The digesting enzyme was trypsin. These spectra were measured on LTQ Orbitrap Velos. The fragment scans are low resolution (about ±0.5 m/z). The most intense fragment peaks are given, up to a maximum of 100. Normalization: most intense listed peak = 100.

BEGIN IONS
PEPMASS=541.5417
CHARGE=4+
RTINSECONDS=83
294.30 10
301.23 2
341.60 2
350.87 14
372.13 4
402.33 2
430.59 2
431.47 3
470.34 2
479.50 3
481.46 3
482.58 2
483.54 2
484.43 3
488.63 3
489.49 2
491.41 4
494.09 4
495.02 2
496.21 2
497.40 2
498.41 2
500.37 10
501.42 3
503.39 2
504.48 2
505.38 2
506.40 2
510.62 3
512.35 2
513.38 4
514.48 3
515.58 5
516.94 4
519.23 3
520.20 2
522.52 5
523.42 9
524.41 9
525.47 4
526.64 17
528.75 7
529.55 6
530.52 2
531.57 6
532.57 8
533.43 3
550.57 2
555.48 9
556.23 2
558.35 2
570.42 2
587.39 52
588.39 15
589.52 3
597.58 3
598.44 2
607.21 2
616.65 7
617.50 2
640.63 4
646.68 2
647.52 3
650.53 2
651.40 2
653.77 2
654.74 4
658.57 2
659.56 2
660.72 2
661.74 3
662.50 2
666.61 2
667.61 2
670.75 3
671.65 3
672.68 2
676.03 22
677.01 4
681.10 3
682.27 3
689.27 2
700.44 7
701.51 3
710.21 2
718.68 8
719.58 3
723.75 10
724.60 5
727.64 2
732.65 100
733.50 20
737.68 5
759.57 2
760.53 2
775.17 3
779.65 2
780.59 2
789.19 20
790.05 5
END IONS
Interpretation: SPIGELINNHFAGLISQQPK (firm)
Formula: C97H155N27O29; Calculated monoisotopic mass: 2162.1484 Da; Error: -4.9 ppm; Bonds covered: 5 of 19; Precursor neutral mass: 2162.138 Da; Order taken from the database: S1-L6, I7-G13, Q17-K20
Ions assigned: 500.37 y4, 587.39 y5, 294.30 y5²⁺, 700.44 y6, 350.87 y6²⁺, 523.42 y14³⁺, 676.03 b13²⁺, 732.65 b14²⁺, 789.19 b15²⁺, 501.42 y4 13C, 588.39 y5 13C, 701.51 y6 13C